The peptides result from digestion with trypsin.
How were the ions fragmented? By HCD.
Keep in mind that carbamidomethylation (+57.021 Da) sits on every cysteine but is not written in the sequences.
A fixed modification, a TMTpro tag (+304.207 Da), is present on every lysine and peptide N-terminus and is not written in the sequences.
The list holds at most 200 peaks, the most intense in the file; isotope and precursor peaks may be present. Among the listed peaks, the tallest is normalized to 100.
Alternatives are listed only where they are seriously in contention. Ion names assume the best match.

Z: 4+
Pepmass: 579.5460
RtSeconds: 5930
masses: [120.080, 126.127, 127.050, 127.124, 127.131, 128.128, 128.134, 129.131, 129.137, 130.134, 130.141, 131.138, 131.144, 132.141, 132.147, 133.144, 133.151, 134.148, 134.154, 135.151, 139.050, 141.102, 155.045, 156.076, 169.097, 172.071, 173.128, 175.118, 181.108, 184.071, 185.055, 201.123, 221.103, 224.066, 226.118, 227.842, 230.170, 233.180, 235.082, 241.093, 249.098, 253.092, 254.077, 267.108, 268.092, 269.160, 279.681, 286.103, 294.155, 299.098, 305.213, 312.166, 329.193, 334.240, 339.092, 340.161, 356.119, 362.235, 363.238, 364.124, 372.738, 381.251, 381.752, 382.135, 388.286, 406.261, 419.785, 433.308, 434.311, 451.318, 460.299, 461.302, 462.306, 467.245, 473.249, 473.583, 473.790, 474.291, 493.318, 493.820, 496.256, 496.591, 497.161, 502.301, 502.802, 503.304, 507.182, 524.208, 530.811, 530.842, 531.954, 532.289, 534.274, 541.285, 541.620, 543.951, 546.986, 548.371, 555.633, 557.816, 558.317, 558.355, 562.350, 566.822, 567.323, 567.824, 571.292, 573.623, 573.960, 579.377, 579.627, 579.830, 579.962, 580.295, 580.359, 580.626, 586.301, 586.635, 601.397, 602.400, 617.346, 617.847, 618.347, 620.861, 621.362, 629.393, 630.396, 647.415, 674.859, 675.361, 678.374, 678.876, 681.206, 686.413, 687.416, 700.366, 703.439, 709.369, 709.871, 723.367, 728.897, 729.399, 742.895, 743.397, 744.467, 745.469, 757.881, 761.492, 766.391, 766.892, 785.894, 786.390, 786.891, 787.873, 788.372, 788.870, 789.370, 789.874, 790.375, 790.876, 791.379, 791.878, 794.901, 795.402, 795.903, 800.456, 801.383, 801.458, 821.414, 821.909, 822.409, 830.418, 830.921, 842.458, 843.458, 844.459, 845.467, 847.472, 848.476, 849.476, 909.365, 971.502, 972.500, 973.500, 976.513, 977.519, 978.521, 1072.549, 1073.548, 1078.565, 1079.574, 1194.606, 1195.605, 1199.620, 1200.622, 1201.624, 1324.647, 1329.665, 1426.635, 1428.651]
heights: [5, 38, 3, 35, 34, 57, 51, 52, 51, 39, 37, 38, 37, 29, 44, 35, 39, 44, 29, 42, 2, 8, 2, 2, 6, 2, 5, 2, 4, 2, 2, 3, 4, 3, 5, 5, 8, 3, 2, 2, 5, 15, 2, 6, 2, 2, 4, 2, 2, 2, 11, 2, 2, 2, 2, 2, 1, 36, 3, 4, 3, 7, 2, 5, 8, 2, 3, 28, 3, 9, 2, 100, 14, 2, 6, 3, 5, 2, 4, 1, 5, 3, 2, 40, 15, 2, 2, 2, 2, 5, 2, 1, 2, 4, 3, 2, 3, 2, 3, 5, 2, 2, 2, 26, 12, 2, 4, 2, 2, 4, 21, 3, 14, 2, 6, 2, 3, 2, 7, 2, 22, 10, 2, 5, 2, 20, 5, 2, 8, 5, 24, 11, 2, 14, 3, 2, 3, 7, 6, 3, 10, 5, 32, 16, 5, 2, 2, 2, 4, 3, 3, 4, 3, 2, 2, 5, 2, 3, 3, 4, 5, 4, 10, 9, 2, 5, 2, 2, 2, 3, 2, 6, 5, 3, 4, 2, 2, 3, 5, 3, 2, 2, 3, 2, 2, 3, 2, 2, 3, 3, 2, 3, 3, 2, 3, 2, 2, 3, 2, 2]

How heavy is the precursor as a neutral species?
Using (m/z − 1.00728) × 4, the mass is 2314.155 Da.

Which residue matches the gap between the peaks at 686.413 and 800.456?
Difference 114.043, in line with asparagine (N) (residue mass 114.043).

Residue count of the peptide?
17 residues.

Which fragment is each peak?
451.318,y1
761.492,y4
381.251,y4++
473.790,y6++
502.301,y7++
566.822,y8++
617.346,y9++
674.859,y10++
362.235,b1
461.302,b2
558.355,b3
629.393,b4
686.413,b5
800.456,b6
647.415,y3-NH3
744.467,y4-NH3
372.738,y4-NH3++
557.816,y8-H2O++
709.369,y11-H3PO4++
766.391,y12-H3PO4++
794.901,y13-H3PO4++
830.418,y14-H3PO4++
334.240,a1
433.308,a2
601.397,a4
141.102,internal PA-CO
169.097,internal PA
172.071,internal GN
226.118,internal QP
340.161,internal PAGN
305.213,whole tag
126.127,reporter
127.124,reporter
127.131,reporter
128.128,reporter
128.134,reporter
129.131,reporter
129.137,reporter
130.134,reporter
130.141,reporter
131.138,reporter
131.144,reporter
132.141,reporter
132.147,reporter
133.144,reporter
133.151,reporter
134.148,reporter
134.154,reporter
135.151,reporter
363.238,b1 isotope
381.752,y4++ isotope
434.311,a2 isotope
462.306,b2 isotope
474.291,y6++ isotope
502.802,y7++ isotope
503.304,y7++ 2nd isotope
558.317,y8-H2O++ isotope
567.323,y8++ isotope
567.824,y8++ 2nd isotope
602.400,a4 isotope
617.847,y9++ isotope
618.347,y9++ 2nd isotope
630.396,b4 isotope
675.361,y10++ isotope
687.416,b5 isotope
709.871,y11-H3PO4++ isotope
745.469,y4-NH3 isotope
766.892,y12-H3PO4++ isotope
795.402,y13-H3PO4++ isotope
795.903,y13-H3PO4++ 2nd isotope
801.458,b6 isotope
830.921,y14-H3PO4++ isotope

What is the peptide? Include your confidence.
GVPAGNS[Phospho]DTEGGQPGRK 0.99

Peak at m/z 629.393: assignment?
It is b4 at m/z 629.393: the first 4 residues (GVPA), charge 1+.